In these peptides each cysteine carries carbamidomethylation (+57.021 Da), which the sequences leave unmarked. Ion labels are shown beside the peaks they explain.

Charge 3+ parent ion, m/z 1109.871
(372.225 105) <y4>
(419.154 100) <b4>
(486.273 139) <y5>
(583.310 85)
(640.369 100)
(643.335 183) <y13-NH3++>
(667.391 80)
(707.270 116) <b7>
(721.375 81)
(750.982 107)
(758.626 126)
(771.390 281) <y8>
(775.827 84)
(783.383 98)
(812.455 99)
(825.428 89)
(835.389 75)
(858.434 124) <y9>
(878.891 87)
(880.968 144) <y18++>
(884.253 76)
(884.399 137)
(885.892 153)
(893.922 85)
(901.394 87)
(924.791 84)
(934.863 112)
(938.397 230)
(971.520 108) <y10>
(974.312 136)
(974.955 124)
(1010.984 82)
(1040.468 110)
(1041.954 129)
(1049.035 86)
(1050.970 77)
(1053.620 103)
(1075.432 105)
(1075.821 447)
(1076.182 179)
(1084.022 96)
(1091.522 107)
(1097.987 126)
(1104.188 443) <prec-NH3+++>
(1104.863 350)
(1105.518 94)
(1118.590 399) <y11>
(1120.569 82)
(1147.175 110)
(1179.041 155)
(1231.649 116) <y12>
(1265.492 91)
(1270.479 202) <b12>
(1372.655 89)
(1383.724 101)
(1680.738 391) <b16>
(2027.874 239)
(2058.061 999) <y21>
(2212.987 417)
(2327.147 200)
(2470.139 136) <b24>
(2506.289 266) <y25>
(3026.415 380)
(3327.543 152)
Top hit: AM(ox)EASSNDYGDLPTVLSGNSAIFISDVANAPGK (fairly high)
Modifications: oxidation on M2; Formula: C142H223N37O53S; Explained intensity: 40%; Bonds covered: 13 of 32; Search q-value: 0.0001; Protein match: Large ribosomal subunit protein uL10 (rplJ, A5FIJ1); Position in protein: 61-93; Taxon: Flavobacterium johnsoniae; Residues the ladder does not order: A1-A4, S5-N7, Y9-L12, P13-V15, S17-A21, D26-A28, A30-K33

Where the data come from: The sample material stems from Flavobacterium johnsoniae. Digest: trypsin. The measurements were made on timsTOF Pro.